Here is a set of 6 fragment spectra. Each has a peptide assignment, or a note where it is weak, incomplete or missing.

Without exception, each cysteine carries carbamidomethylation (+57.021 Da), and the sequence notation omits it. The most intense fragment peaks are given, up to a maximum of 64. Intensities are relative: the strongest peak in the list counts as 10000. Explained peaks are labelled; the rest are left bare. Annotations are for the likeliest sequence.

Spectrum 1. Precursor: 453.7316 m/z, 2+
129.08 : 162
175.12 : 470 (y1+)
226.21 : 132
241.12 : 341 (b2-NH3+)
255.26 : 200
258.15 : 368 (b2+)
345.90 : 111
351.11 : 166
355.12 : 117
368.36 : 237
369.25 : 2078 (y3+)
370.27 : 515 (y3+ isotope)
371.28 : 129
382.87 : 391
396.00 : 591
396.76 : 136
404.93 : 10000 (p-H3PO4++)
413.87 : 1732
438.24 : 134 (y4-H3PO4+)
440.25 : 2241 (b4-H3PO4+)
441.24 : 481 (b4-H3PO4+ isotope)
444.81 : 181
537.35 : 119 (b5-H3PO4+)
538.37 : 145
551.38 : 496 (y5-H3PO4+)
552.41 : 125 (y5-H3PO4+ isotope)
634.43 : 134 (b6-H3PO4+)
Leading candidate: TRLS[+79.9663]PPR
Probability: 0.85
Could also be: KLATHT[+79.9663]R (confidence 0.10)
Precursor error: +0.3 ppm

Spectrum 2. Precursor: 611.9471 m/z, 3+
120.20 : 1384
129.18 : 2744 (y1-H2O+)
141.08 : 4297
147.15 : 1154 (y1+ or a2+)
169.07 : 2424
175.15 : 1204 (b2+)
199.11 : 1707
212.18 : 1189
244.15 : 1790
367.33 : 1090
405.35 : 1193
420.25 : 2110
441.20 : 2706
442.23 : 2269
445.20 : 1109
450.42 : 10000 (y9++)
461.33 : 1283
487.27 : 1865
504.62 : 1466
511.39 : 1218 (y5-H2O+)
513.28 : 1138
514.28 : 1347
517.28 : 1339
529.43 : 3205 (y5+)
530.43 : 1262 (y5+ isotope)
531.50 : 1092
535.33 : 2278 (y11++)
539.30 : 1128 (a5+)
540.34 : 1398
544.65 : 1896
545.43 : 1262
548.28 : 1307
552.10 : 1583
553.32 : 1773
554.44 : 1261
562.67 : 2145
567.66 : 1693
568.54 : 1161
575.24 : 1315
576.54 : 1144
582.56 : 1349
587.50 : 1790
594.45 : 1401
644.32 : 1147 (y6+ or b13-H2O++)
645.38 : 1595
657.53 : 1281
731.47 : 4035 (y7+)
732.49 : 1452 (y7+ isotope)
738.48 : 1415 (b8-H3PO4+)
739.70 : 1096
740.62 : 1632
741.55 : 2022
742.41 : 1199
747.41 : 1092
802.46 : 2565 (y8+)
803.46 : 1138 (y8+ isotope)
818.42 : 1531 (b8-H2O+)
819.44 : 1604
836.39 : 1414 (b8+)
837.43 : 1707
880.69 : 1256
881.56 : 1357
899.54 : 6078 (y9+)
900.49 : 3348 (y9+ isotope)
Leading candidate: SSQPS[+79.9663]PTAVPASDSPPTK
Probability: 0.75
Could also be: SSQPSPT[+79.9663]AVPASDSPPTK (confidence 0.15)
The site of the modification is ambiguous.

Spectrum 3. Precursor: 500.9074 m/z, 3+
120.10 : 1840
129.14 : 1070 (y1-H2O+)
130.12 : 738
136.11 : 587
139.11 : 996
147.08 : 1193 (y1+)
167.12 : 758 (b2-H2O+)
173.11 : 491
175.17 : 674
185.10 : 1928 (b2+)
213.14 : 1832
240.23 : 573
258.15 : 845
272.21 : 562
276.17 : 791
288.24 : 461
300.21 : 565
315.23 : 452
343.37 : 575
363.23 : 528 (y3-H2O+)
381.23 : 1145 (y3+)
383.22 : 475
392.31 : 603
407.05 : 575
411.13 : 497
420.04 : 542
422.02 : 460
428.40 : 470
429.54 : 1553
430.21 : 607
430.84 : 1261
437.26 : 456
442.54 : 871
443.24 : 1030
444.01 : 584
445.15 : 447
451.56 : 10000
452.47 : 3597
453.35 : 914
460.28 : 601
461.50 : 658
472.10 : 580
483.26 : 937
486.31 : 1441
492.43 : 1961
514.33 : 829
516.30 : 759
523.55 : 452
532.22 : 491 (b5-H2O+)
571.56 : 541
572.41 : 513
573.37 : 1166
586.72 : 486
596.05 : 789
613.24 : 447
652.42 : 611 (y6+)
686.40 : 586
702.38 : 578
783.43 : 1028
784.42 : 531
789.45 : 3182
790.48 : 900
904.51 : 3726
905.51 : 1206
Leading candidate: SPS[+79.9663]PTLGESLAPHK
Probability: 0.50
Could also be: SPSPT[+79.9663]LGESLAPHK (confidence 0.30); S[+79.9663]PSPTLGESLAPHK (confidence 0.05)
The site of the modification is ambiguous.

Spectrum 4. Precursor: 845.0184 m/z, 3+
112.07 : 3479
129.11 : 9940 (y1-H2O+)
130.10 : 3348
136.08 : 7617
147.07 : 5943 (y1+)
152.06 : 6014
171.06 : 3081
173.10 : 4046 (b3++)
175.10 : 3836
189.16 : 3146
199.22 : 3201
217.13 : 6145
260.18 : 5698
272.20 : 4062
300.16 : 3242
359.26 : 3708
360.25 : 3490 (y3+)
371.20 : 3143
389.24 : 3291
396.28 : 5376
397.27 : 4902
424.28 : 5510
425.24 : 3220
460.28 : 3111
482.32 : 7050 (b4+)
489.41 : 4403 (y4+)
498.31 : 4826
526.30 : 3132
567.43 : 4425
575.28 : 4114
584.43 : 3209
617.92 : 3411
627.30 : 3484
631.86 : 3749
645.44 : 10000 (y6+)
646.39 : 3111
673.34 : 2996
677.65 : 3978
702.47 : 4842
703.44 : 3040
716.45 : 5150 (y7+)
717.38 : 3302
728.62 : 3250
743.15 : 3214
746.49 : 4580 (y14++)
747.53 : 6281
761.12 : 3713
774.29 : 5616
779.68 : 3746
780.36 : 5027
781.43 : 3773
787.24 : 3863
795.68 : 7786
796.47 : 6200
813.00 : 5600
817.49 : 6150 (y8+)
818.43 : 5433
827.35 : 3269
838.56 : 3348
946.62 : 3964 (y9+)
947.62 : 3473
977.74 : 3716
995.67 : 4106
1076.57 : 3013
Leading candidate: KSEHPES[+79.9663]S[+79.9663]LSSEEETAGVENVK
Probability: 0.30
Could also be: KSEHPES[+79.9663]SLS[+79.9663]SEEETAGVENVK (confidence 0.25); KSEHPESSLS[+79.9663]S[+79.9663]EEETAGVENVK (confidence 0.15); KSEHPES[+79.9663]SLSS[+79.9663]EEETAGVENVK (confidence 0.15)
The site of the modification is ambiguous.

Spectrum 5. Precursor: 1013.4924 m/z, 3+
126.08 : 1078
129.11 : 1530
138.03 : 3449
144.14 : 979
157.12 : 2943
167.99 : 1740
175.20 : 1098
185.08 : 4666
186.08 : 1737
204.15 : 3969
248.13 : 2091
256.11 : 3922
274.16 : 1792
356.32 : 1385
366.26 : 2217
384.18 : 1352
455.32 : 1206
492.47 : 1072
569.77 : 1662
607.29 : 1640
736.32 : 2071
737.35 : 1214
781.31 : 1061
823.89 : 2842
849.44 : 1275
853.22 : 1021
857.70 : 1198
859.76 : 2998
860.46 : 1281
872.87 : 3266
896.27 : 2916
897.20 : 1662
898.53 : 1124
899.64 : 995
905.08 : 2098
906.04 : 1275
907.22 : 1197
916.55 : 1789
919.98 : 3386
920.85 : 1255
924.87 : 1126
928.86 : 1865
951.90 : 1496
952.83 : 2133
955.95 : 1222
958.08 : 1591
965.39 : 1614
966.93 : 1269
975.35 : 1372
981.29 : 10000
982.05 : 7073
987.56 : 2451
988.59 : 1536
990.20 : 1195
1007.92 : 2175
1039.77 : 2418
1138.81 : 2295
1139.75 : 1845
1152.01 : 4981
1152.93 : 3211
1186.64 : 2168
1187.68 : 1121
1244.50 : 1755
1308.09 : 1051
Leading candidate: no reliable match

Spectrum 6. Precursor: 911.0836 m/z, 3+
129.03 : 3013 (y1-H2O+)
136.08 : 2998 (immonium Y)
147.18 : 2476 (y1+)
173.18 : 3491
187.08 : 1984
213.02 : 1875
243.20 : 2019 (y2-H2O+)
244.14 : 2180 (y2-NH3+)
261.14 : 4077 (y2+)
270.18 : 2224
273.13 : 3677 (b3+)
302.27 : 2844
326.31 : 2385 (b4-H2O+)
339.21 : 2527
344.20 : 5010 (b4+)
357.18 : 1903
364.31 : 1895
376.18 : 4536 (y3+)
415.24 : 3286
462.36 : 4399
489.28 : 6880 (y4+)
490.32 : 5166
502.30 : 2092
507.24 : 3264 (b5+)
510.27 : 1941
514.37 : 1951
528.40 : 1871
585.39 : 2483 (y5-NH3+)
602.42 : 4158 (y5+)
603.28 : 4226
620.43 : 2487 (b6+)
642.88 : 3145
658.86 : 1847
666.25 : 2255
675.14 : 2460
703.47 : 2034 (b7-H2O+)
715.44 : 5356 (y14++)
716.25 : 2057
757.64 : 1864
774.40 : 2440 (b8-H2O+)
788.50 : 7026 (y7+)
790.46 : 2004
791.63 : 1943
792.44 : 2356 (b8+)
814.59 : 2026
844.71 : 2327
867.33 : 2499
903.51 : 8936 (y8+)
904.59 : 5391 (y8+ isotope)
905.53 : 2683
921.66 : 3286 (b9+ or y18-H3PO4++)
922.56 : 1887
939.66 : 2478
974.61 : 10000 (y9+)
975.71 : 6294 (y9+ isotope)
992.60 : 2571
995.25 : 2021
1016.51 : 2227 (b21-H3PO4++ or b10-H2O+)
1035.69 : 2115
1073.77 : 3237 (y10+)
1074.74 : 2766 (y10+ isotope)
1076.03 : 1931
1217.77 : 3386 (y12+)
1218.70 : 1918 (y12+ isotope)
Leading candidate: TGNAYLTAELST[+79.9663]PDGSVADGEILDNK
Probability: 0.65
Could also be: TGNAYLTAELS[+79.9663]TPDGSVADGEILDNK (confidence 0.30)
The site of the modification is ambiguous.

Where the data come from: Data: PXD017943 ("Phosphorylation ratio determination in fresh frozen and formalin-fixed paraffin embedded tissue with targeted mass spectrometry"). The sample was prepared from Homo sapiens. Instrument for these spectra: Orbitrap Fusion Lumos. The fragment scans are low resolution (about ±0.5 m/z).